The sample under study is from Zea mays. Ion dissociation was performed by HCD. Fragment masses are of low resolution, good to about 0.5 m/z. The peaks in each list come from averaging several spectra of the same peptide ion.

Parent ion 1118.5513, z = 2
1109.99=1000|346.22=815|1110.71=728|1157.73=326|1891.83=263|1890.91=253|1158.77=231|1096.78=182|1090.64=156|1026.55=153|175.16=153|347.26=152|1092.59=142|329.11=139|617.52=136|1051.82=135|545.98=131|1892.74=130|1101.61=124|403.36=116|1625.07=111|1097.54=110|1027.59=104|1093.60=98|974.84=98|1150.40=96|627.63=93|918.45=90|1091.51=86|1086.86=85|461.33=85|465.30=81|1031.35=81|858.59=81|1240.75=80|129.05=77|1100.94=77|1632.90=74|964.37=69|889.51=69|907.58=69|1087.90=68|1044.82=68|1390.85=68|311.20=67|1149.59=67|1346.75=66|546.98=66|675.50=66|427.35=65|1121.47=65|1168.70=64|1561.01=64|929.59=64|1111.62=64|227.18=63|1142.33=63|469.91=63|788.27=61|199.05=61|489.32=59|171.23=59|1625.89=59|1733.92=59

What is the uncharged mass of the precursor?
With 1.00728 as the proton mass, (m/z − 1.00728) × 2 = 2235.088 Da.

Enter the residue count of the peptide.
The peptide has 20 residues.

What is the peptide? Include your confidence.
#1 RTSSANPYSQILQVTEDGNR	0.99

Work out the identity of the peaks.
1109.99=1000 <parent-H2O++>|346.22=815 <y3>|1110.71=728 <?>|1157.73=326 <?>|1891.83=263 <?>|1890.91=253 <b17>|1158.77=231 <?>|1096.78=182 <?>|1090.64=156 <?>|1026.55=153 <?>|175.16=153 <y1>|347.26=152 <?>|1092.59=142 <b10>|329.11=139 <y3-NH3>|617.52=136 <b6>|1051.82=135 <?>|545.98=131 <?>|1892.74=130 <?>|1101.61=124 <?>|403.36=116 <?>|1625.07=111 <?>|1097.54=110 <?>|1027.59=104 <?>|1093.60=98 <b10 M+1>|974.84=98 <b18++>|1150.40=96 <?>|627.63=93 <?>|918.45=90 <y8>|1091.51=86 <?>|1086.86=85 <?>|461.33=85 <y4>|465.30=81 <?>|1031.35=81 <y9>|858.59=81 <y15-H2O++>|1240.75=80 <?>|129.05=77 <a1>|1100.94=77 <?>|1632.90=74 <?>|964.37=69 <b9>|889.51=69 <?>|907.58=69 <?>|1087.90=68 <?>|1044.82=68 <?>|1390.85=68 <?>|311.20=67 <?>|1149.59=67 <?>|1346.75=66 <?>|546.98=66 <?>|675.50=66 <?>|427.35=65 <?>|1121.47=65 <?>|1168.70=64 <?>|1561.01=64 <?>|929.59=64 <?>|1111.62=64 <?>|227.18=63 <?>|1142.33=63 <?>|469.91=63 <?>|788.27=61 <?>|199.05=61 <?>|489.32=59 <?>|171.23=59 <?>|1625.89=59 <?>|1733.92=59 <y15>

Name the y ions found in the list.
y1, y3, y4, y8, y9 and y15.

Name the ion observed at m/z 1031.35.
The ion at m/z 1031.35 is y9, corresponding to the last 9 residues (LQVTEDGNR), charge 1+.